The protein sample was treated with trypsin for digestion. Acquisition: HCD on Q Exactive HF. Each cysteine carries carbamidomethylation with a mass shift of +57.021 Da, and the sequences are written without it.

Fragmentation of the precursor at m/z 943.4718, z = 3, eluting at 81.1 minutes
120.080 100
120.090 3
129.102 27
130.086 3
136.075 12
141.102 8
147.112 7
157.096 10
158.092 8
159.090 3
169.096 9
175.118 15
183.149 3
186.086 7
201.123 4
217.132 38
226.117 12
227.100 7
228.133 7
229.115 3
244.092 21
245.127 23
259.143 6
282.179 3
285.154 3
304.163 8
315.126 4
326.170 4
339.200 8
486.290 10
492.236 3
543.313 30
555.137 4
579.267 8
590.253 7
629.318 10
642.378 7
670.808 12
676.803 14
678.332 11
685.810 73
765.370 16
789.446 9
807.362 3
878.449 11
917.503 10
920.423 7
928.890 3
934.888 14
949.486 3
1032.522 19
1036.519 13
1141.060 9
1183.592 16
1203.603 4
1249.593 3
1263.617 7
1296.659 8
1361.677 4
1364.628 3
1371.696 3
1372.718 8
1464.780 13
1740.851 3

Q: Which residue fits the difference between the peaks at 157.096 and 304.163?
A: Measured gap 147.067 versus residue mass 147.068: a match to phenylalanine (F).

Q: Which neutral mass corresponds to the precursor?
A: Using (m/z − 1.00728) × 3, the mass is 2827.394 Da.

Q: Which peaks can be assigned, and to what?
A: Imm-F at 120.080, a2 at 129.102, y1-17 at 130.086, y1 at 147.112, b2 at 157.096, b3 at 304.163, int. PEV at 326.170, y4 at 486.290, y5 at 543.313, y11-17(2+) at 629.318, y6 at 642.378, y7 at 789.446, y8 at 917.503, y9 at 1032.522, y20(2+) at 1141.060, y12 at 1361.677, y15 at 1740.851

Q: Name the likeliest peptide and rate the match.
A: GVFPFPEVSQHELSEIN(deam)QFVGPLEK - 0.99

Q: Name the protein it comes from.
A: Complex I assembly factor ACAD9, mitochondrial (Acad9, Q8JZN5), residues 56 to 80.

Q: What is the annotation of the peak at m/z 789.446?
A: The peak at m/z 789.446 belongs to y7, i.e. the last 7 residues (FVGPLEK), charge 1+.

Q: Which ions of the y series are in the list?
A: y1, y4, y5, y6, y7, y8, y9, y12, y15 and y20.